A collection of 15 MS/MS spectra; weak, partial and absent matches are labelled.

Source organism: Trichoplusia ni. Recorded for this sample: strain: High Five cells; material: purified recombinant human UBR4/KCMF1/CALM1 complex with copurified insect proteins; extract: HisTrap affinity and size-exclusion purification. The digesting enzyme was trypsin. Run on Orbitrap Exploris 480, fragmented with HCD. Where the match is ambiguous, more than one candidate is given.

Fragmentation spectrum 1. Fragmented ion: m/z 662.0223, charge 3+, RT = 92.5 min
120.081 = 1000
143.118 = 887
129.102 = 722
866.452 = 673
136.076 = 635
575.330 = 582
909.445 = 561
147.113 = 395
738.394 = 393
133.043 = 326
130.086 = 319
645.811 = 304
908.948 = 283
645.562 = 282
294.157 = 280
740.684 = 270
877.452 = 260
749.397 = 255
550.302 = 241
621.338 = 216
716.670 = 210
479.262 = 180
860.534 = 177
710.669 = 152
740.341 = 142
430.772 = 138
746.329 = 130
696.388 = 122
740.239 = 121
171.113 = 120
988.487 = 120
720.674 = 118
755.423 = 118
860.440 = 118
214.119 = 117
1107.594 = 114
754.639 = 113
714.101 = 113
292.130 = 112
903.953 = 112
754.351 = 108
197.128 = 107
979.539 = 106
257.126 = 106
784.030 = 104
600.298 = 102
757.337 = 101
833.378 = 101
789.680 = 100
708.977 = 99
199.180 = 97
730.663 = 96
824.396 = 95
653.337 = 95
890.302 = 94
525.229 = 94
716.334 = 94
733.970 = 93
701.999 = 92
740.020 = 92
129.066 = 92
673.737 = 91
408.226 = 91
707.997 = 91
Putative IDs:
1. (carb)-IHPLAYQIQQQAAANFK, probability 90%
Modified residues: carbamylation on the N-terminus
Precursor error: +6.3 ppm
Precursor neutral mass: 1983.045 Da
Order taken from the database: I1-H2, P3-A5, N15-F16
Peak annotations: 120.081: immonium F, 129.102: a1, 130.086: y1-NH3, 136.076: immonium Y, 147.113: y1, 214.119: int. AAA, 257.126: int. QQ, 292.130: int. YQ, 294.157: b2, 408.226: y3, 479.262: y4, 550.302: y5, 575.330: b5, 621.338: y6, 738.394: b6, 749.397: y7, 866.452: b7, 877.452: y8, 979.539: b8, 988.487: y9-NH3, 1107.594: b9

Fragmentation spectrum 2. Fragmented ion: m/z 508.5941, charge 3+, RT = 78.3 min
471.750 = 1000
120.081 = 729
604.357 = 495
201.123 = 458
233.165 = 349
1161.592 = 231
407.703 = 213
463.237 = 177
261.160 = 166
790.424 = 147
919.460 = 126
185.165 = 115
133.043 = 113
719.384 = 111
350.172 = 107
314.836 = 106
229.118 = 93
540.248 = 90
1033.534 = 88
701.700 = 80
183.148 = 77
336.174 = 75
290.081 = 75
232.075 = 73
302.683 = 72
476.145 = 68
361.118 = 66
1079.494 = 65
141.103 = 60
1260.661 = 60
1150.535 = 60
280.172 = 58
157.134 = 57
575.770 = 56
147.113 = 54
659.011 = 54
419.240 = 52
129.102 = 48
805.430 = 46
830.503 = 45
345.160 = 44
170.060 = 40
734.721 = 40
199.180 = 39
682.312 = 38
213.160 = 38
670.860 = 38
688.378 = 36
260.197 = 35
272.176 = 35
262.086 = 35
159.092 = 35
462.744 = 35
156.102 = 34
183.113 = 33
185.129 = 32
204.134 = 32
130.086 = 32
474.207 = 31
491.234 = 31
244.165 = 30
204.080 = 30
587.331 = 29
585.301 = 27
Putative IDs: none found
Precursor neutral mass: 1522.760 Da

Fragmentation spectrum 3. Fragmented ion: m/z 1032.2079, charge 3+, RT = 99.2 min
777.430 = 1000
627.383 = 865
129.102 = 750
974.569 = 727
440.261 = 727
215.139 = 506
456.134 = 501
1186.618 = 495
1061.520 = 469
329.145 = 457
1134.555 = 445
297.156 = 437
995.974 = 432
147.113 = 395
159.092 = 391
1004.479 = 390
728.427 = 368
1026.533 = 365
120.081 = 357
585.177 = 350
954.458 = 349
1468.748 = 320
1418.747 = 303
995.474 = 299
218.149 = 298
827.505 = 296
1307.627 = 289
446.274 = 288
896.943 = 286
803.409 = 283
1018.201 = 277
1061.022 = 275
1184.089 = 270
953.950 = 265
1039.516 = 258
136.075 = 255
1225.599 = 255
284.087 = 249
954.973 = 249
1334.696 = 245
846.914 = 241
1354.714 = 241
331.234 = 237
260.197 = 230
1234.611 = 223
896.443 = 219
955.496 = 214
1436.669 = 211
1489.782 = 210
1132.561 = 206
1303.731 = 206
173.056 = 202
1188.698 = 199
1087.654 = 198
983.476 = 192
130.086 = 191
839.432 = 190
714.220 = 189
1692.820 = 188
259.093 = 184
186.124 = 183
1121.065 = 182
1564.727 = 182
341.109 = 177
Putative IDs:
1. (carb)-AVDVGTIRYPAPAGGHADDTIFVTPAQLAK, probability 25%
Precursor neutral mass: 3093.602 Da
Peak annotations: 120.081: immonium F, 129.102: y1-H2O, 130.086: y1-NH3, 136.075: immonium Y, 147.113: y1, 186.124: a2, 215.139: int. TI, 218.149: y2, 297.156: int. PAQ, 329.145: b3, 331.234: y3, 627.383: y6, 728.427: y7, 803.409: b16²⁺, 827.505: y8, 896.443: b18²⁺, 896.943: b18²⁺ M+1, 953.950: b19²⁺, 954.458: b19²⁺ M+1, 974.569: y9, 995.474: b20-H2O²⁺, 995.974: b20-NH3²⁺, 1004.479: b20²⁺, 1026.533: prec-NH3³⁺, 1061.022: b21²⁺, 1061.520: b21²⁺ M+1, 1087.654: y10, 1134.555: b22²⁺, 1184.089: b23²⁺, 1186.618: b11, 1188.698: y11, 1225.599: b24-H2O²⁺, 1234.611: b24²⁺, 1303.731: y12, 1354.714: b13, 1418.747: y13, 1468.748: b15, 1489.782: y14

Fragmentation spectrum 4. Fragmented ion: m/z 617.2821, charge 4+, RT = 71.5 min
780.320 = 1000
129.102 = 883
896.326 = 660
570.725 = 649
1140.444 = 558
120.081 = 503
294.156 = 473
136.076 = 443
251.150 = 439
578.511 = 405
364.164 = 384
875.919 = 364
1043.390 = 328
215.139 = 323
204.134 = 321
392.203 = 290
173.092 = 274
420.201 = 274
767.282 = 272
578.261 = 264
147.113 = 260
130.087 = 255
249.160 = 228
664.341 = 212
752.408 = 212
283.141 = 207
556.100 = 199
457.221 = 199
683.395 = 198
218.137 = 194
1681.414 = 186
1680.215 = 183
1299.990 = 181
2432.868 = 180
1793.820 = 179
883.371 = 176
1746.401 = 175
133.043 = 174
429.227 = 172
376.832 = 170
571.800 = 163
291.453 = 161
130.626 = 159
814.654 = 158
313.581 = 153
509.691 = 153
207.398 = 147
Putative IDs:
1. (carb)-LHYLISHPGQHPFEC(cam)NEC(cam)GK, probability 75%
Precursor neutral mass: 2465.099 Da
Peak annotations: 120.081: immonium F, 129.102: a1, 130.087: y1-NH3, 133.043: immonium C(cam), 136.076: immonium Y, 147.113: y1, 204.134: y2, 283.141: int. PGQ, 294.156: b2, 364.164: y3, 420.201: int. HPGQ, 429.227: a3, 457.221: b3, 570.725: y9²⁺, 578.261: y19⁴⁺, 578.511: y19⁴⁺ M+1, 683.395: b5, 752.408: b6-H2O, 767.282: y6, 780.320: y13²⁺, 883.371: y15-H2O²⁺, 896.326: y7, 1043.390: y8, 1140.444: y9

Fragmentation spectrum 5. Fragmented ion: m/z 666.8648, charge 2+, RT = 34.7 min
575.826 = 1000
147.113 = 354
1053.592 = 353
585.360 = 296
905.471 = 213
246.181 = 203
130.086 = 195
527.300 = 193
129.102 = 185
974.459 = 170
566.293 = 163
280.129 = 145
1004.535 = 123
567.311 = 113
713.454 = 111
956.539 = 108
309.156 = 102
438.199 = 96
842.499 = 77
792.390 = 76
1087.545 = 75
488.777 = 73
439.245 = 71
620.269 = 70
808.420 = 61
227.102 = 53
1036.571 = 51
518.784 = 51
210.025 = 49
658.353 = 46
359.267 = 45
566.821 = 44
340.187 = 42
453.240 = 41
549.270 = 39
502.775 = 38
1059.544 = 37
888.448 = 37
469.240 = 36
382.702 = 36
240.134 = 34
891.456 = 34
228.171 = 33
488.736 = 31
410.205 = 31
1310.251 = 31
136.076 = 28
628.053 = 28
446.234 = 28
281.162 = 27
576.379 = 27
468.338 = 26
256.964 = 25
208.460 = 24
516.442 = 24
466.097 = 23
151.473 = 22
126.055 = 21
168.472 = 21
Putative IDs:
1. (pyro)-EAPPNEKPEIVK, probability 75%
Precursor neutral mass: 1331.715 Da
Peak annotations: 129.102: y1-H2O, 130.086: y1-NH3, 147.113: y1, 227.102: int. PE, 228.171: y2-H2O, 246.181: y2, 280.129: b3, 309.156: int. PPN, 340.187: int. PEI, 359.267: y3, 438.199: int. PPNE, 469.240: int. PNEK, 518.784: y9-NH3²⁺, 527.300: y9²⁺, 566.293: int. PPNEK, 566.821: y10-H2O²⁺, 567.311: y10-NH3²⁺, 575.826: y10²⁺, 585.360: y5, 620.269: b6, 658.353: prec-NH3²⁺, 713.454: y6, 842.499: y7, 956.539: y8, 974.459: b9, 1036.571: y9-NH3, 1053.592: y9, 1059.544: a10, 1087.545: b10

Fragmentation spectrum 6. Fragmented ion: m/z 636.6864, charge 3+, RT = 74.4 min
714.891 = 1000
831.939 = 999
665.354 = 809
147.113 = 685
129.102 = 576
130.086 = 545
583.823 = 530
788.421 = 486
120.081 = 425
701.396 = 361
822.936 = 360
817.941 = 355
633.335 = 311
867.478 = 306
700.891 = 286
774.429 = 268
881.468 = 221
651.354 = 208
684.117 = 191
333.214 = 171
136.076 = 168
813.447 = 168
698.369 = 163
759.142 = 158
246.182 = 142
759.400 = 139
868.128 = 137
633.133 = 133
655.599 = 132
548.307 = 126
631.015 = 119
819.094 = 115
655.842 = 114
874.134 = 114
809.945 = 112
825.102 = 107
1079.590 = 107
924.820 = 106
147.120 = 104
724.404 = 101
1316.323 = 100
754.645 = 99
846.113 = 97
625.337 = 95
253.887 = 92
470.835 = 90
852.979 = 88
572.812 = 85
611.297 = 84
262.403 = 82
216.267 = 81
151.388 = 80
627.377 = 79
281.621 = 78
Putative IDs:
1. (cam)-RVAARNQLEAYVFSVK, probability 25%
Precursor neutral mass: 1907.037 Da
Peak annotations: 120.081: immonium F, 129.102: y1-H2O, 130.086: y1-NH3, 136.076: immonium Y, 147.113: y1, 246.182: y2, 333.214: y3, 548.307: b9²⁺, 583.823: b10²⁺, 631.015: prec-NH3³⁺, 665.354: b11²⁺, 714.891: b12²⁺, 724.404: y6-H2O, 788.421: b13²⁺, 813.447: y7, 822.936: b14-H2O²⁺, 831.939: b14²⁺, 881.468: b15²⁺

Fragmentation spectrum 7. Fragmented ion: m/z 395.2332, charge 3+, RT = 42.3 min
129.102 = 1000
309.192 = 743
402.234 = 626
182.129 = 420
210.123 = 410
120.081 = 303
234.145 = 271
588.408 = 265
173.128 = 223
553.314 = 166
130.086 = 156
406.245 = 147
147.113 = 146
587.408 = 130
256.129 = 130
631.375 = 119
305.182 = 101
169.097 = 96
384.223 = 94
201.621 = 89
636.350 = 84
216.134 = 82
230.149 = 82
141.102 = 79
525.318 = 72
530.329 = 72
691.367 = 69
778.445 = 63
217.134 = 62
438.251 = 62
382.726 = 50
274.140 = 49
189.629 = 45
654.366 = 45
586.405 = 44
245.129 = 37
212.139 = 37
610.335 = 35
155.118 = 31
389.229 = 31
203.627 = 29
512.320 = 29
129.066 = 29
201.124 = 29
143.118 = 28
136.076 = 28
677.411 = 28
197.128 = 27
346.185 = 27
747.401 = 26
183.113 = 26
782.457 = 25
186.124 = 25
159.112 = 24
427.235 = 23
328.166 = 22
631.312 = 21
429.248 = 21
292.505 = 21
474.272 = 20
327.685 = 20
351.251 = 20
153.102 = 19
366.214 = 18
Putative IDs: not identified
Precursor neutral mass: 1182.678 Da

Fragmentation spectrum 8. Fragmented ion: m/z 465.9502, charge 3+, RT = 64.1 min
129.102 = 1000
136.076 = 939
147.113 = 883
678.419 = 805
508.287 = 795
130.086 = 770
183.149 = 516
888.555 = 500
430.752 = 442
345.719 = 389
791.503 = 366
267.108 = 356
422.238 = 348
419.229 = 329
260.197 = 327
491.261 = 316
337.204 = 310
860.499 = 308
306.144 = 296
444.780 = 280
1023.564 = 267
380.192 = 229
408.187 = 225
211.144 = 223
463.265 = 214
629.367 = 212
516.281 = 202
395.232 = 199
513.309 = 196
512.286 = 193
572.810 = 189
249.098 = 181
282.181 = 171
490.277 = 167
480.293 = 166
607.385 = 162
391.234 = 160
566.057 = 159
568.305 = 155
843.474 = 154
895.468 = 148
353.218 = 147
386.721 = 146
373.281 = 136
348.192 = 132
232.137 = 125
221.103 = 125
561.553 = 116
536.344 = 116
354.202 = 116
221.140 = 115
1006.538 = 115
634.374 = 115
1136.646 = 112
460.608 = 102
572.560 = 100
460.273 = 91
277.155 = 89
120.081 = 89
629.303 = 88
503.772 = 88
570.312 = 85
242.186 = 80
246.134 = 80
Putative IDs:
1. KLEHPLAAYLIK, probability 99%
Modified residues: none
Precursor error: +0.1 ppm
Precursor neutral mass: 1394.829 Da
Order taken from the database: none
Peak annotations: 129.102: y1-H2O, 130.086: y1-NH3, 136.076: immonium Y, 147.113: y1, 183.149: int. PL-CO, 211.144: int. PL, 242.186: b2, 246.134: b4-NH3²⁺, 249.098: int. EH-H2O, 260.197: y2, 267.108: int. EH, 277.155: int. YL, 282.181: int. PLA, 306.144: int. AAY, 348.192: int. AYL, 353.218: b3-H2O, 354.202: b3-NH3, 373.281: y3, 380.192: int. LEH, 386.721: b7-NH3²⁺, 395.232: b7²⁺, 419.229: int. LAAY, 422.238: b8-NH3²⁺, 430.752: b8²⁺, 444.780: y8²⁺, 460.273: prec-NH3³⁺, 460.608: prec-NH3³⁺ M+1, 480.293: a4, 490.277: b4-H2O, 491.261: b4-NH3, 503.772: b9-NH3²⁺, 508.287: b4, 512.286: b9²⁺, 513.309: y9²⁺, 516.281: int. PLAAY, 536.344: y4, 607.385: y5, 629.367: int. PLAAYL, 634.374: y11²⁺, 678.419: y6, 791.503: y7, 843.474: b8-NH3, 860.499: b8, 888.555: y8, 1006.538: b9-NH3, 1023.564: b9, 1136.646: b10

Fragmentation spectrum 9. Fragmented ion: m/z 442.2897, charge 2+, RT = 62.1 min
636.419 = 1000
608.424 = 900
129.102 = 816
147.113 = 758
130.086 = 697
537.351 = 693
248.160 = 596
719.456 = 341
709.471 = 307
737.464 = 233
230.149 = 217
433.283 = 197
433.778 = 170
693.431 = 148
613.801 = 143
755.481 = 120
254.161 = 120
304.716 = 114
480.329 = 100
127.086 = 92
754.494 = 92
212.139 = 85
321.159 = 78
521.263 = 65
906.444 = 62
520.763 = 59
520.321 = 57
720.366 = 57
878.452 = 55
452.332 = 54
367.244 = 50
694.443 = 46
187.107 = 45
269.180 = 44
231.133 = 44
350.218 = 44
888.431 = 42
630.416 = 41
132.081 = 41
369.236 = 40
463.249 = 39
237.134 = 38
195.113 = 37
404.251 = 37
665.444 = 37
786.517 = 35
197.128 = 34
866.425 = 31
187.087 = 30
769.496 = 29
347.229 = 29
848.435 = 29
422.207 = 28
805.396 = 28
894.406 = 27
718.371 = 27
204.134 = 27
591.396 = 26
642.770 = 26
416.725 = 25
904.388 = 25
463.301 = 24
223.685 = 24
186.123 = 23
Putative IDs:
1. PRLLGVTK, probability 99%
Modified residues: none
Precursor error: -0.3 ppm
Precursor neutral mass: 882.565 Da
Order taken from the database: none
Peak annotations: 129.102: y1-H2O, 130.086: y1-NH3, 147.113: y1, 230.149: y2-H2O, 231.133: y2-NH3, 237.134: b2-NH3, 248.160: y2, 254.161: b2, 269.180: b5²⁺, 347.229: y3, 350.218: b3-NH3, 367.244: b3, 369.236: b7²⁺, 404.251: y4, 433.283: prec-H2O²⁺, 433.778: prec-NH3²⁺, 452.332: a4, 463.301: b4-NH3, 480.329: b4, 520.321: b5-NH3, 537.351: b5, 608.424: a6, 630.416: y6, 636.419: b6, 709.471: a7, 719.456: b7-H2O, 737.464: b7, 769.496: y7-NH3, 786.517: y7

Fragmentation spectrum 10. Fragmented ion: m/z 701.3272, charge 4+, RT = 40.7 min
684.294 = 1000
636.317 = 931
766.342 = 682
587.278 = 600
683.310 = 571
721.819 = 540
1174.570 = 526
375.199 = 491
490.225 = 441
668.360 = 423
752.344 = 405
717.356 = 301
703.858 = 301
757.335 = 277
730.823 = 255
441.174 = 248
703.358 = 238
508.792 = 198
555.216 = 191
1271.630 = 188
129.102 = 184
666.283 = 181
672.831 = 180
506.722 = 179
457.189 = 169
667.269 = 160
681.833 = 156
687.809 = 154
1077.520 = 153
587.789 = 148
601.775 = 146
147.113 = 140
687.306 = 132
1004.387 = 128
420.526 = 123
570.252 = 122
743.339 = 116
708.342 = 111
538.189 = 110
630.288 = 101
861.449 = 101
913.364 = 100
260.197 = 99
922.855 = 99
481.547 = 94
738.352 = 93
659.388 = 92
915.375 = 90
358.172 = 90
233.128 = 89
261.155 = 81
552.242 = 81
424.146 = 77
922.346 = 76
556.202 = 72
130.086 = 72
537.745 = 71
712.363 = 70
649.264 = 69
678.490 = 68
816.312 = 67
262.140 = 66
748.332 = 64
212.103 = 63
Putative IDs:
1. TRGRQS(ph)PPGGQGGGSAPPSESDYHVIK, probability 85%
2. T(ph)RGRQSPPGGQGGGSAPPSESDYHVIK, probability 10%
Modified residues: phosphorylation on S6
Precursor error: -3.0 ppm
Precursor neutral mass: 2801.280 Da
Order taken from the database: T1-S6, P7-G10, S19-E20, S21-D22, Y23-V25
Peak annotations (first sequence): 129.102: y1-H2O, 130.086: y1-NH3, 147.113: y1, 212.103: int. PGG, 260.197: y2, 420.526: b12³⁺, 537.745: b10²⁺, 587.789: y10²⁺, 601.775: b11²⁺, 630.288: b12²⁺, 636.317: y11²⁺, 659.388: y5, 668.360: b6-H3PO4, 681.833: b15-H3PO4²⁺, 687.306: b14²⁺, 687.809: b14²⁺ M+1, 717.356: b16-H3PO4²⁺, 721.819: b15-H2O²⁺, 730.823: b15²⁺, 757.335: b16-H2O²⁺, 766.342: b6, 861.449: y7, 1077.520: y9, 1174.570: y10, 1271.630: y11

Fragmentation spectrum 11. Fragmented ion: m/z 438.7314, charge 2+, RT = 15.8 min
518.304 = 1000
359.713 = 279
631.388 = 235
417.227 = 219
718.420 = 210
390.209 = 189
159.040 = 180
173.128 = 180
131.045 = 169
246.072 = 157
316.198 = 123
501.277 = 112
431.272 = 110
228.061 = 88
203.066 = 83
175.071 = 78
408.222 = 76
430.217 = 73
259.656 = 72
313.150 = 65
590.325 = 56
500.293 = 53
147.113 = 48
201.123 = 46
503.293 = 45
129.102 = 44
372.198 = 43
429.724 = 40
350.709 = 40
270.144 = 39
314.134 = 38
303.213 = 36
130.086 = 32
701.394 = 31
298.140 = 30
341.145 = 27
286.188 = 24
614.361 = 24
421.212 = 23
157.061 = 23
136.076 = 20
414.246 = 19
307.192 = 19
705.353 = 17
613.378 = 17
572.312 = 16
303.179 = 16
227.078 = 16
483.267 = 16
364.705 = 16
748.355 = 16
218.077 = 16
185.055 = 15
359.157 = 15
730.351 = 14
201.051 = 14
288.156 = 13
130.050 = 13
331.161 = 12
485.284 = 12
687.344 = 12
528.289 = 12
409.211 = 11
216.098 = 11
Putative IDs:
1. (carb)-DSLSQRK, probability 90%
Modified residues: carbamylation on the N-terminus
Precursor error: +2.5 ppm
Precursor neutral mass: 875.448 Da
Order taken from the database: none
Peak annotations: 129.102: y1-H2O, 130.086: y1-NH3, 131.045: a1, 147.113: y1, 159.040: b1, 173.128: int. SL-CO, 201.123: int. SL, 216.098: int. SQ, 218.077: a2, 228.061: b2-H2O, 246.072: b2, 259.656: y4²⁺, 270.144: int. SLS-H2O, 286.188: y2-NH3, 288.156: int. SLS, 303.213: y2, 307.192: y5-H2O²⁺, 316.198: y5²⁺, 331.161: a3, 341.145: b3-H2O, 350.709: y6-H2O²⁺, 359.157: b3, 359.713: y6²⁺, 372.198: int. SQR, 414.246: y3-NH3, 429.724: prec-H2O²⁺, 430.217: prec-NH3²⁺, 431.272: y3, 485.284: int. LSQR, 500.293: y4-H2O, 501.277: y4-NH3, 518.304: y4, 613.378: y5-H2O, 614.361: y5-NH3, 631.388: y5, 701.394: y6-NH3, 718.420: y6, 730.351: b6

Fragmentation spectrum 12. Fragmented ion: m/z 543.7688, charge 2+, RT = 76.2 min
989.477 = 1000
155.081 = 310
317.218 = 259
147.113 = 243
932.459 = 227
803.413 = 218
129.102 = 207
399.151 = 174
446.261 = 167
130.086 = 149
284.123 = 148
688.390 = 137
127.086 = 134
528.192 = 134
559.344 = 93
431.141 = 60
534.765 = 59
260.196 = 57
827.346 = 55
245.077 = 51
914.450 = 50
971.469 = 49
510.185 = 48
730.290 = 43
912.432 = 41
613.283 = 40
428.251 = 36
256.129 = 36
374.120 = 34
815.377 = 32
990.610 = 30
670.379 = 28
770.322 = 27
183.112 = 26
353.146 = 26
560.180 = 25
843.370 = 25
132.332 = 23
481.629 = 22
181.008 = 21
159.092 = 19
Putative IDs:
1. PGEDEIEGLK, probability 99%
Modified residues: none
Precursor error: -0.9 ppm
Precursor neutral mass: 1085.523 Da
Order taken from the database: none
Peak annotations: 127.086: a2, 129.102: y1-H2O, 130.086: y1-NH3, 147.113: y1, 155.081: b2, 245.077: int. ED, 256.129: a3, 260.196: y2, 284.123: b3, 317.218: y3, 374.120: int. EDE, 399.151: b4, 428.251: y4-H2O, 431.141: int. GEDE, 446.261: y4, 510.185: b5-H2O, 528.192: b5, 534.765: prec-H2O²⁺, 559.344: y5, 670.379: y6-H2O, 688.390: y6, 770.322: b7, 803.413: y7, 827.346: b8, 914.450: y8-H2O, 932.459: y8, 971.469: y9-H2O, 989.477: y9

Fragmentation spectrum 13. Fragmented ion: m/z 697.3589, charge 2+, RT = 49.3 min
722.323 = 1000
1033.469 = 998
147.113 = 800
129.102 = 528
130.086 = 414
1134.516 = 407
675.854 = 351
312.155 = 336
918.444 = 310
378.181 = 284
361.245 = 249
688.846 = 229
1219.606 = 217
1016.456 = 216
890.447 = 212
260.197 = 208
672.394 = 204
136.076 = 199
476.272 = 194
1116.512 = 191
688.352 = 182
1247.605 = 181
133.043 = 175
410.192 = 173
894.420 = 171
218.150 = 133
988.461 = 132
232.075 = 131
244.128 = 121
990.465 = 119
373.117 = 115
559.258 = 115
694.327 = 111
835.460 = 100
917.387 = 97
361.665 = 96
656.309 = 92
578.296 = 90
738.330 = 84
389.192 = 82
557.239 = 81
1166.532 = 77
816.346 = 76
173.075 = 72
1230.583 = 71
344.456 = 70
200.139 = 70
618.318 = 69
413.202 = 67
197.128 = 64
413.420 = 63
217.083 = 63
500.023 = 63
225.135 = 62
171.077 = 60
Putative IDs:
1. (carb)-SSRANYPVDTLK, probability 70%
Precursor neutral mass: 1392.703 Da
Peak annotations: 129.102: y1-H2O, 130.086: y1-NH3, 136.076: immonium Y, 147.113: y1, 197.128: int. PV, 217.083: int. DT, 260.197: y2, 312.155: int. PVD, 361.245: y3, 361.665: b6²⁺, 410.192: b7²⁺, 413.202: int. PVDT, 476.272: y4, 559.258: b5, 672.394: y6, 688.352: prec-H2O²⁺, 688.846: prec-NH3²⁺, 694.327: a6, 722.323: b6, 835.460: y7, 890.447: a8, 918.444: b8, 1033.469: b9, 1116.512: b10-H2O, 1134.516: b10, 1219.606: a11, 1230.583: b11-NH3, 1247.605: b11

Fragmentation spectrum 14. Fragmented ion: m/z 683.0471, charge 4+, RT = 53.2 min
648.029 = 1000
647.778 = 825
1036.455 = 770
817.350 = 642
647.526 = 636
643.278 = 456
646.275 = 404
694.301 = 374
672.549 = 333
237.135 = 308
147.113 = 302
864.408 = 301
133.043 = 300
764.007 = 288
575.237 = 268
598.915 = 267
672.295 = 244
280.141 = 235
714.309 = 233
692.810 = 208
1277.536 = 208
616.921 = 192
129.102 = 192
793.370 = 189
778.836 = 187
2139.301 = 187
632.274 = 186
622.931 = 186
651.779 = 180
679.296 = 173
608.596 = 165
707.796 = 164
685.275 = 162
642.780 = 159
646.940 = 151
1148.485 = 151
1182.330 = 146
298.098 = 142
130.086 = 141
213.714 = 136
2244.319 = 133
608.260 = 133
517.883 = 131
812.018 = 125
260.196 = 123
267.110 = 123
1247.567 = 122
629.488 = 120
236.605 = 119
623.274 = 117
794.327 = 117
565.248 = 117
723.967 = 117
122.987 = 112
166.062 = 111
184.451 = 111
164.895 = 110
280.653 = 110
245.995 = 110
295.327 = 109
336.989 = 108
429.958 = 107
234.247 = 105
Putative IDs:
1. (carb)-VHC(cam)SAGRVC(cam)EIDEHGDAVC(cam)NC(cam)IK, probability 30%
Precursor neutral mass: 2728.159 Da
Peak annotations: 129.102: y1-H2O, 130.086: y1-NH3, 133.043: immonium C(cam), 147.113: y1, 260.196: y2, 280.141: b2, 565.248: b14³⁺, 642.780: y11-H2O²⁺, 646.275: b17³⁺, 647.526: y22⁴⁺, 647.778: y22⁴⁺ M+1, 648.029: y22⁴⁺ M+2, 651.779: y11²⁺, 679.296: b18³⁺, 694.301: y5, 714.309: b12²⁺, 764.007: y20³⁺, 778.836: b13²⁺, 793.370: y6, 817.350: y21³⁺, 864.408: y7, 1036.455: y9

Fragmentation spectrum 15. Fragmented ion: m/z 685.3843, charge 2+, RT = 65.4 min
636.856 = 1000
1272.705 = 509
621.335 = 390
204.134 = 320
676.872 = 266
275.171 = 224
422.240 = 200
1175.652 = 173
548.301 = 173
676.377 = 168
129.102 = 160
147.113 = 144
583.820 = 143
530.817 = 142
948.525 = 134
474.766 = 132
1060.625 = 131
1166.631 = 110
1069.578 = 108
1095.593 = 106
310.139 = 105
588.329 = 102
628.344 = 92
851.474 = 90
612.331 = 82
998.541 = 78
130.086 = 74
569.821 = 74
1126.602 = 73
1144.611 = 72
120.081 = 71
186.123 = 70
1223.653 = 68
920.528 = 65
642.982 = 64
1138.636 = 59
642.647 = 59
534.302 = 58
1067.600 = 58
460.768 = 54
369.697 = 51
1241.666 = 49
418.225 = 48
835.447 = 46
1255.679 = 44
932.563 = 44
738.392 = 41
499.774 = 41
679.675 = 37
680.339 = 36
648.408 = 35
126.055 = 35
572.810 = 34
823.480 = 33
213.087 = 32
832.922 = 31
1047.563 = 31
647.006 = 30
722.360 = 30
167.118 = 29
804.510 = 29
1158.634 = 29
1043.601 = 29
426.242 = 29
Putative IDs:
1. PPDQQRLIFAGK, probability 99%
Modified residues: none
Precursor error: +1.9 ppm
Precursor neutral mass: 1368.754 Da
Order taken from the database: none
Peak annotations: 120.081: immonium F, 129.102: y1-H2O, 130.086: y1-NH3, 147.113: y1, 167.118: a2, 186.123: y2-H2O, 204.134: y2, 213.087: int. PD, 275.171: y3, 310.139: b3, 418.225: b7²⁺, 422.240: y4, 474.766: b8²⁺, 530.817: y9²⁺, 548.301: b9²⁺, 583.820: b10²⁺, 588.329: y10²⁺, 612.331: b11²⁺, 628.344: y11-NH3²⁺, 636.856: y11²⁺, 648.408: y6, 676.377: prec-H2O²⁺, 676.872: prec-NH3²⁺, 722.360: b6, 738.392: int. PDQQRL, 804.510: y7, 835.447: b7, 920.528: a8, 932.563: y8, 948.525: b8, 1043.601: y9-NH3, 1060.625: y9, 1067.600: a9, 1095.593: b9, 1138.636: a10, 1158.634: y10-NH3, 1166.631: b10, 1175.652: y10, 1223.653: b11, 1255.679: y11-NH3, 1272.705: y11